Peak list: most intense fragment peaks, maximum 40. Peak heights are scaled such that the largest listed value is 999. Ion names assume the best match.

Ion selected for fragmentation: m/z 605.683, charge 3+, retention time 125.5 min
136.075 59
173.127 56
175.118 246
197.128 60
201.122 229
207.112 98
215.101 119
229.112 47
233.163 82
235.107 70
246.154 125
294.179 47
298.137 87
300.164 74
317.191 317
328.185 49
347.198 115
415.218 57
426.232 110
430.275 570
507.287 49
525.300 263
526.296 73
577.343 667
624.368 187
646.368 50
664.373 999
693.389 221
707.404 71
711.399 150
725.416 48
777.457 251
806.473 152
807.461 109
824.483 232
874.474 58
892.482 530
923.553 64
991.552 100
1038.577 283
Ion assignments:
ion	m/z
y1	175.118
y2	246.154
y3	317.191
y4	430.275
y5	577.343
y6	664.373
y7	777.457
y8	892.482
y9	991.552
b2	197.128
b5	525.300
b6	624.368
b7	711.399
b8	824.483
b9	923.553
b10	1038.577
y3-NH3	300.164
y6-H2O	646.368
y8-H2O	874.474
b5-H2O	507.287
b7-H2O	693.389
b8-H2O	806.473
b8-NH3	807.461
SL-CO internal	173.127
SL internal	201.122
SF-CO internal	207.112
VD internal	215.101
SF internal	235.107
LVD internal	328.185
SLVD internal	415.218
PTIN internal	426.232
Candidate: VPTINVSLVDLSFIAAR [99%]
Modified residues: none
Formula: C83H139N21O24
Share of listed intensity explained: 91%
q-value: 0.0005
Stretches of unproven order: V1-P2, T3-N5

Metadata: Digestion enzyme: trypsin. The instrument was Q Exactive Plus, and the fragmentation method was HCD.